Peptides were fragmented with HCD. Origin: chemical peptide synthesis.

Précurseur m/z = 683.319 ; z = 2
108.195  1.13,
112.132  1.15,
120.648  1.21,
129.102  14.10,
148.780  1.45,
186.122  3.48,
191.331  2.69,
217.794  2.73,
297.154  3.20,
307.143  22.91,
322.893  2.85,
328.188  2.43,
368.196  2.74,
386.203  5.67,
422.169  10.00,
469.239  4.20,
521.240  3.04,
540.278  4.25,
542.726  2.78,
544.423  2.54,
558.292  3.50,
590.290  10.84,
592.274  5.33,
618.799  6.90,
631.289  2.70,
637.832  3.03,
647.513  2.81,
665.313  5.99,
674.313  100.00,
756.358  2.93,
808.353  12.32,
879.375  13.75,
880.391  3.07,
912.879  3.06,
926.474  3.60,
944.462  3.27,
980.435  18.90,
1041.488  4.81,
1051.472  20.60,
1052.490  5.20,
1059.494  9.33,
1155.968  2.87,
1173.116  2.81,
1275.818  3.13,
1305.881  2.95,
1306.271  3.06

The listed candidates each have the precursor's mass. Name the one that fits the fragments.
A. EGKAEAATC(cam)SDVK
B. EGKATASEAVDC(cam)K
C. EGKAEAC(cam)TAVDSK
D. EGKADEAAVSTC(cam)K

Answer: B (EGKATASEAVDC(cam)K). Looking at matched b and y ions, we get 5 for A, 14 for B, 5 for C and 7 for D.

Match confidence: 0.99
Fragment assignments: y1-H2O (129.102), internal-GK (186.122), b3-H2O (297.154), y2 (307.143), b4-H2O (368.196), b4 (386.203), y3 (422.169), b5-H2O (469.239), y4 (521.240), b6-H2O (540.278), b6 (558.292), y11 2+ (590.290), y5 (592.274), y12 2+ (618.799), prec-H2O 2+ (674.313), b8-H2O (756.358), y7 (808.353), y8 (879.375), b10 (944.462), y9 (980.435), b11-H2O (1041.488), y10 (1051.472), b11 (1059.494)